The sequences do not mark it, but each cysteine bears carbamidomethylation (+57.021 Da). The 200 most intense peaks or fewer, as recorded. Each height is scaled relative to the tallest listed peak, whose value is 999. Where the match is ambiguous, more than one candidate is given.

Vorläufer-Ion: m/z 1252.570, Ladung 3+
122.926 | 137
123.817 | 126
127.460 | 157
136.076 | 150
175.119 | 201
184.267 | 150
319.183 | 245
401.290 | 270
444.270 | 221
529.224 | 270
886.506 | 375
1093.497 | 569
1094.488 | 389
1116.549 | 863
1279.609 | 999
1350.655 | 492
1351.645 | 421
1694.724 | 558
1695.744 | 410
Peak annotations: 136.076 is imm. Y, 175.119 is y1+, 401.290 is y3+, 529.224 is b5+, 886.506 is y7+, 1116.549 is y9+, 1279.609 is y10+, 1350.655 is y11+, 1694.724 is y14+
Match: GDQEVFVAELQEMQETQVDNDAYDDNEIEIIR (good, 90%)
Modifications: none | Elemental formula: C158H243N41O63S | Monoisotopic mass: 3754.6792 Da | Cleavages seen: 8 of 31 | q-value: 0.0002 | From protein: Ribosome hibernation promotion factor (hpf, Q99VM3) | Measured neutral mass: 3754.688 Da | Order not shown by the fragments: G1-V5, F6-V18, D19-D21, N26-E29

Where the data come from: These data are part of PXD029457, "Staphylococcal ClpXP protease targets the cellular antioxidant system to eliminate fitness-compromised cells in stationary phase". Sample source (organism): Staphylococcus aureus. The proteins underwent trypsin digestion. Measured on Orbitrap Fusion Lumos.